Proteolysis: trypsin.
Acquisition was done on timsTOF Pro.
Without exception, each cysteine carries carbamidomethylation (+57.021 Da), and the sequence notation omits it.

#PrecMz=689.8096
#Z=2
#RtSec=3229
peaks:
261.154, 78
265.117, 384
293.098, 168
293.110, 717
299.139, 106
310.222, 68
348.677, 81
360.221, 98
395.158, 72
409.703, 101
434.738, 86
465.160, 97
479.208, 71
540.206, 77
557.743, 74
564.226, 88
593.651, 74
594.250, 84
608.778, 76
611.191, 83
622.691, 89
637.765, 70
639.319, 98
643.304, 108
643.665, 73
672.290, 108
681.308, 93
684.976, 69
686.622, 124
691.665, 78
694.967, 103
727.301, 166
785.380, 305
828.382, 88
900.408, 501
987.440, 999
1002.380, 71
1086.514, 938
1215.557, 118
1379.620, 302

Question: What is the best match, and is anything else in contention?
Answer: YEVSDFDYVGGK [near certain]

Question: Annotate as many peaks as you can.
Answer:
y_3: 261.15
y_4: 360.22
y_7: 785.38
y_8: 900.41
y_9: 987.44
y_10: 1086.51
y_11: 1215.56
b_2: 293.11
b_4: 479.21
b_5: 594.25
a_2: 265.12
p-NH3++: 681.31
int SDFD: 465.16

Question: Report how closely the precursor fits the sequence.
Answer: A theoretical m/z of 689.8117 puts the error at -3.1 ppm.

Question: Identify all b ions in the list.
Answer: b2, b4 and b5.

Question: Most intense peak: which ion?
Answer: m/z 987.440 is assigned as y_9, that is, the last 9 residues (SDFDYVGGK), charge 1+.